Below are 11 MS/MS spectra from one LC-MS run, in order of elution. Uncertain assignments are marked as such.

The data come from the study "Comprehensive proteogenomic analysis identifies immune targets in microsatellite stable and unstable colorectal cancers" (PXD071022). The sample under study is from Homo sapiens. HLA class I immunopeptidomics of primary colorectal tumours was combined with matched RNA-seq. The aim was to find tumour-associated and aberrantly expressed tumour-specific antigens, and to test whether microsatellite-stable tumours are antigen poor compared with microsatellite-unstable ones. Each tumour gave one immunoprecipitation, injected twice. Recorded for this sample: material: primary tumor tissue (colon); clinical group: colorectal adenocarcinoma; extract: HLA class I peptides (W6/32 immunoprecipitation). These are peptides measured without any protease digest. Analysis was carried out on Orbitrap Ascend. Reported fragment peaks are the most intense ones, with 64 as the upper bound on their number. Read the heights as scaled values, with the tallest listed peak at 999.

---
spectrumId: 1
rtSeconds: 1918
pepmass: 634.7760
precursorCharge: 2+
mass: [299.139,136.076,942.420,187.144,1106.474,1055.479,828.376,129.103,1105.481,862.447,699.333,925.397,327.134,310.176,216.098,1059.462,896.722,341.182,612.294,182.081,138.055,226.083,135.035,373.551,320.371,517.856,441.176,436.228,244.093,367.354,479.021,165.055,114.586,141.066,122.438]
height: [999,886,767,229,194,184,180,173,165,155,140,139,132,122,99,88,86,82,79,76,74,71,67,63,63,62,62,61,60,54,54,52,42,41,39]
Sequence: YYNESSSQKY
How sure: very strong, 99%
Mass error: +1.4 ppm
Precursor neutral mass: 1267.537 Da
Stretches of unproven order: S6-Q8
Explained peaks: y1 182.08, y2 310.18, y5 612.29, y6 699.33, y7 828.38, y8 942.42, y9 1105.48, b2 327.13, b3 441.18, y8-NH3 925.40, a2 299.14, SQ internal 216.10, NE-H2O internal 226.08, NE internal 244.09, imm(Y) 136.08

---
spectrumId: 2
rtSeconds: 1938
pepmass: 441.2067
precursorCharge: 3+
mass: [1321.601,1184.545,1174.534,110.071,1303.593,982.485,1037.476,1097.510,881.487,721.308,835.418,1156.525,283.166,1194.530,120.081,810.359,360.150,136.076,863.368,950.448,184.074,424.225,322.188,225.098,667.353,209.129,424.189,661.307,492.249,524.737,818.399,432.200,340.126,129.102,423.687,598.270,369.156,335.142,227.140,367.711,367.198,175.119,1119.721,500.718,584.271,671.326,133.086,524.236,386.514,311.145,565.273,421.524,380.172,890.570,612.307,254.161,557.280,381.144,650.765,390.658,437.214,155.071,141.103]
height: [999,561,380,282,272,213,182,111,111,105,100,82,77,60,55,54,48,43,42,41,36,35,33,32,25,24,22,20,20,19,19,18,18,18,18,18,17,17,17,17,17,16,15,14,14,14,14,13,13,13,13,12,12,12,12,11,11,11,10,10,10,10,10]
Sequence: HSDFNRQDRF
How sure: very strong, 99%
Mass error: +1.8 ppm
Precursor neutral mass: 1320.598 Da
Stretches of unproven order: N5-R6
Explained peaks: y2 322.19, y3 437.21, y4 565.27, y6 835.42, y7 982.49, y8 1097.51, y9 1184.55, b2 225.10, b3 340.13, b8^2 500.72, b9 1156.53, precursor^2 661.31, precursor 1321.60, imm(H) 110.07, imm(F) 120.08

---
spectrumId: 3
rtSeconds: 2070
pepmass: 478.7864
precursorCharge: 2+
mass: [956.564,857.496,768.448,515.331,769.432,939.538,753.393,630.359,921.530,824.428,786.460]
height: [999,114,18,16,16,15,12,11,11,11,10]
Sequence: AVRDGLRAV
How sure: strong, 90%
Mass error: +2.0 ppm
Precursor neutral mass: 955.558 Da
Stretches of unproven order: A1-V2, G5-R7, A8-V9
Explained peaks: y5 515.33, y6 630.36, y7 786.46, b7 768.45, y7-NH3 769.43, precursor 956.56

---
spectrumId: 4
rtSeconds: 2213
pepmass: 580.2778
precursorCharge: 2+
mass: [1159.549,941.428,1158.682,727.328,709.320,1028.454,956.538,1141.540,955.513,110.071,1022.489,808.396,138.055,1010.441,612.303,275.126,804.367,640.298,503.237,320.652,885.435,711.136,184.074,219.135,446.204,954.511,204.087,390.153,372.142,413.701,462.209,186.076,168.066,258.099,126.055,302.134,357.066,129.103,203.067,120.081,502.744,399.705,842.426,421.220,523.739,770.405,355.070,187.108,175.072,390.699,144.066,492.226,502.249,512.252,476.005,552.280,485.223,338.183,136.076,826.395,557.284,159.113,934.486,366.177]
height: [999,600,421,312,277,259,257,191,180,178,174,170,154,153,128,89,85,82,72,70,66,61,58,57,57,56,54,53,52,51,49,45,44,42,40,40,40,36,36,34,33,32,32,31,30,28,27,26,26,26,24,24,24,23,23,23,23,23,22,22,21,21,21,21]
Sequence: HHDLHSVDSL
How sure: very strong, 99%
Mass error: -0.6 ppm
Precursor neutral mass: 1158.541 Da
Stretches of unproven order: none
Explained peaks: y2 219.14, y7 770.41, y8 885.44, y9 1022.49, b2 275.13, b3 390.15, b4 503.24, b5 640.30, b5^2 320.65, b6 727.33, b7 826.40, b7^2 413.70, b8 941.43, b9 1028.45, y5-H2O 502.25, y9-H2O^2 502.74, b3-H2O 372.14, b4-H2O 485.22, b6-H2O 709.32, b8-H2O^2 462.21, b9-H2O 1010.44, a5 612.30, precursor 1159.55, SV-CO internal 159.11, DS-CO internal 175.07, SV internal 187.11, DS internal 203.07, SVD internal 302.13, LHS internal 338.18, HDL internal 366.18, imm(H) 110.07

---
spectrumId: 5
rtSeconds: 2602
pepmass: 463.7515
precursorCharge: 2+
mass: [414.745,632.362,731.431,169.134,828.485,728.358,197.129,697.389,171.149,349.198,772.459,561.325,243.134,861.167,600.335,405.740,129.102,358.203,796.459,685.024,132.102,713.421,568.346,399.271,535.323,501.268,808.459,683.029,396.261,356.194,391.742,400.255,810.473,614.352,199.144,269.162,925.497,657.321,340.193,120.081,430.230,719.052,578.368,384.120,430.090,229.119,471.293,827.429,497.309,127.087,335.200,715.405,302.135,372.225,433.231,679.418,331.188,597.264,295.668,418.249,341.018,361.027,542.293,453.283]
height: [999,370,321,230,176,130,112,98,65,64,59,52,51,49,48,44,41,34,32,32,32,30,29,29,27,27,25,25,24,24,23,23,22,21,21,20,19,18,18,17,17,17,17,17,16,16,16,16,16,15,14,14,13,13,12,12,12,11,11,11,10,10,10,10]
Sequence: VVADSVSHI
How sure: strong, 90%
Mass error: +1.7 ppm
Precursor neutral mass: 925.488 Da
Stretches of unproven order: S5-V6
Explained peaks: y1 132.10, y2 269.16, y3 356.19, y5 542.29, y6 657.32, y7 728.36, y8 827.43, b2 199.14, a2 171.15
Likely also present: VPVAKTAEL [z=2] - b2 197.13, y4 433.23, y5 561.33, y6 632.36, y7 731.43, b8 796.46, y8 828.49

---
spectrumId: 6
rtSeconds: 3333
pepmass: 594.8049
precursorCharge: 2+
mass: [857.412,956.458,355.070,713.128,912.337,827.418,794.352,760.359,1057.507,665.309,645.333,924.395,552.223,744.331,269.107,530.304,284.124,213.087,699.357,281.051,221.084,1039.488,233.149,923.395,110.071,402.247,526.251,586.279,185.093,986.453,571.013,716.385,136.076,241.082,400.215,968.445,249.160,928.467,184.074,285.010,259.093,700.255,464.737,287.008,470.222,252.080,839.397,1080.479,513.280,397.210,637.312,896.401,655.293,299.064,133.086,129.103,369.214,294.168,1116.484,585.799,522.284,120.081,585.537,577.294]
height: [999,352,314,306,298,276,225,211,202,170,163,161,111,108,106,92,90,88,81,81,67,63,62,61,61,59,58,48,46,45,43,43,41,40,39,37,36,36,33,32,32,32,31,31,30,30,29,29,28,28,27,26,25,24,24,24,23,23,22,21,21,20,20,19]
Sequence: HRYELQETL
How sure: very strong, 99%
Mass error: +1.5 ppm
Precursor neutral mass: 1187.595 Da
Stretches of unproven order: H1-R2, Y3-E4
Explained peaks: y2 233.15, b2 294.17, b4 586.28, b5 699.36, b6 827.42, b7 956.46, b8 1057.51, b7-NH3^2 470.22, b8-H2O 1039.49, a7 928.47, precursor-H2O^2 585.80, imm(H) 110.07, imm(Y) 136.08

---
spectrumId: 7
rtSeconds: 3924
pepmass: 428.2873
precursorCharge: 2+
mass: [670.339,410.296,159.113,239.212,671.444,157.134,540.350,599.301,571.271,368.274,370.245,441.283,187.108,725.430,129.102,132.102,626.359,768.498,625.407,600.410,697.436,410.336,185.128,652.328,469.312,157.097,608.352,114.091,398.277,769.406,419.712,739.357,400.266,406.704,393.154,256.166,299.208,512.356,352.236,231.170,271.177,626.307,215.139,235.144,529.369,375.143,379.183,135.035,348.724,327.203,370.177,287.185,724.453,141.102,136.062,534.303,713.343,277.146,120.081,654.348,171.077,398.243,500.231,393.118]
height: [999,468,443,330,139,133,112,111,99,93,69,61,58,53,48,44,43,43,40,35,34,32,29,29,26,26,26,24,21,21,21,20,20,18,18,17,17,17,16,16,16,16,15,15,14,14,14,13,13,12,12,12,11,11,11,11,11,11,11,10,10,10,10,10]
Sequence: ALAAKVAVL
How sure: weak, 50%
Other possibilities: ALAALVKGL (weak, 40%)
Precursor neutral mass: 854.560 Da
Explained peaks (first sequence): y1 132.10, y2 231.17, y5 529.37, y6 600.41, y7 671.44, b2 185.13, b3 256.17, b4 327.20, b7 625.41, y1-H2O 114.09, a2 157.13, a4 299.21

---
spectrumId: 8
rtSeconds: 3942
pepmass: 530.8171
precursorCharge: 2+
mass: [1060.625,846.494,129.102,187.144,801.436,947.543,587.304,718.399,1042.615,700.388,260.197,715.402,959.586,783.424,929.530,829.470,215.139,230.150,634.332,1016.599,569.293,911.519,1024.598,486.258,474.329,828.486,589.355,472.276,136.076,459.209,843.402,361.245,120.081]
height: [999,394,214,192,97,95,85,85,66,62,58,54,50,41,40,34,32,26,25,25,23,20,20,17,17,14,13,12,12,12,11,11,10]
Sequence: TLKEDLTKL
How sure: very strong, 99%
Mass error: +2.0 ppm
Precursor neutral mass: 1059.620 Da
Stretches of unproven order: none
Explained peaks: y2 260.20, y3 361.25, y4 474.33, y5 589.36, y6 718.40, y7 846.49, y8 959.59, b2 215.14, b4 472.28, b5 587.30, b6 700.39, b7 801.44, b8 929.53, y7-H2O 828.49, y7-NH3 829.47, b5-H2O 569.29, b7-H2O 783.42, b8-H2O 911.52, a2 187.14, precursor 1060.63, TK internal 230.15, EDLT internal 459.21, LKED internal 486.26

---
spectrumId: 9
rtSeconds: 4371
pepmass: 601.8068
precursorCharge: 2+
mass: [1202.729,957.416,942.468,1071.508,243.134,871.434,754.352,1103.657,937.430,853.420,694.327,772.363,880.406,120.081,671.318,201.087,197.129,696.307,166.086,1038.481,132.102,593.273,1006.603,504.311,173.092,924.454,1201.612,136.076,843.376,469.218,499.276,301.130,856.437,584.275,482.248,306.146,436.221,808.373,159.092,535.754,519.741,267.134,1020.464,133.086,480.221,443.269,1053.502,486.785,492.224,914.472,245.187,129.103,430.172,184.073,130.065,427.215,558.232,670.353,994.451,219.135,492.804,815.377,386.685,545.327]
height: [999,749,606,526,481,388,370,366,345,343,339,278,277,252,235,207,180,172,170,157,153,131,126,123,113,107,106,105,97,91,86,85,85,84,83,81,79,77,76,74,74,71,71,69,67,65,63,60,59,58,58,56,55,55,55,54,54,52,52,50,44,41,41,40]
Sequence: YHEQLTVAEI
How sure: very strong, 99%
Mass error: +1.0 ppm
Precursor neutral mass: 1201.599 Da
Stretches of unproven order: Y1-H2
Explained peaks: y1 132.10, b2 301.13, b3 430.17, b4 558.23, b5 671.32, b6 772.36, b6^2 386.69, b7 871.43, b7^2 436.22, b8 942.47, b9 1071.51, y2-H2O 243.13, b6-H2O 754.35, b7-H2O 853.42, b7-H2O^2 427.22, b8-H2O 924.45, b9-H2O 1053.50, a8 914.47, imm(Y) 136.08
Likely also present: RPNNPDWGTF [z=2] - y1 166.09, y2 267.13, b4 482.25, b6 694.33, b7 880.41, b8 937.43, b9 1038.48

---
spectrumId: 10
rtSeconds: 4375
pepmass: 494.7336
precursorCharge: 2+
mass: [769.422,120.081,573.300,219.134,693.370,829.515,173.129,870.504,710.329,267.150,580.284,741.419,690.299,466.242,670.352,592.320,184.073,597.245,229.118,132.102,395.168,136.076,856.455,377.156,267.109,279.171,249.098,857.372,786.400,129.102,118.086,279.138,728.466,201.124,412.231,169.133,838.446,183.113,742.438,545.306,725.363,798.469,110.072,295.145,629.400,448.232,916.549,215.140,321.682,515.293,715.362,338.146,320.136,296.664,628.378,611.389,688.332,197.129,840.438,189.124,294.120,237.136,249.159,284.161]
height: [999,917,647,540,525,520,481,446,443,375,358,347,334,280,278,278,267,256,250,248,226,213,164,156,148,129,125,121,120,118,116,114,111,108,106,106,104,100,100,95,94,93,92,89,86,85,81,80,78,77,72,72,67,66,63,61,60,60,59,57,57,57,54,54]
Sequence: VHDGGMLM[Oxidation]L
How sure: strong, 90%
Mass error: +0.9 ppm
Precursor neutral mass: 987.453 Da
Stretches of unproven order: V1-H2, D3-G4, G5-M6
Explained peaks: y1 132.10, y2 279.14, y5 580.28, b2 237.14, b6 597.25, b7 710.33, b8 857.37, y2-CH4SO 215.14, y7-CH4SO 688.33, imm(H) 110.07
Likely also present: ASTVRILEV [z=2] - y1 118.09, b5 515.29, b6 628.38, y5 629.40, y6 728.47, y7 829.52, b8 870.50, y8 916.55

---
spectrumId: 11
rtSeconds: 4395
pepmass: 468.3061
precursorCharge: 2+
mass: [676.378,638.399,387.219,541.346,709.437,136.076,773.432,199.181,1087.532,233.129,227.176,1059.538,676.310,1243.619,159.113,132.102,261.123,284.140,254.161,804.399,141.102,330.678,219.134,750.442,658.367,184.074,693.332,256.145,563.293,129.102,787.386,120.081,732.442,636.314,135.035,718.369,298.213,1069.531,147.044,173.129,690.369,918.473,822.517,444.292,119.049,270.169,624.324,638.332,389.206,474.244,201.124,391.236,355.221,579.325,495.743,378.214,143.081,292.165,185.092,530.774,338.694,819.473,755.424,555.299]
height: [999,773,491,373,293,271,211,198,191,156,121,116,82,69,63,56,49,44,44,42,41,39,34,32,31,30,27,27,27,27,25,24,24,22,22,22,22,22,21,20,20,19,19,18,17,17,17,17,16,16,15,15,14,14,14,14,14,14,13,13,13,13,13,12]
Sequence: LLAPPGRLV
How sure: very strong, 99%
Mass error: +1.3 ppm
Precursor neutral mass: 934.598 Da
Stretches of unproven order: G6-V9
Explained peaks: y4 444.29, y5 541.35, y6 638.40, y7 709.44, y7^2 355.22, y8 822.52, b2 227.18, b3 298.21, a2 199.18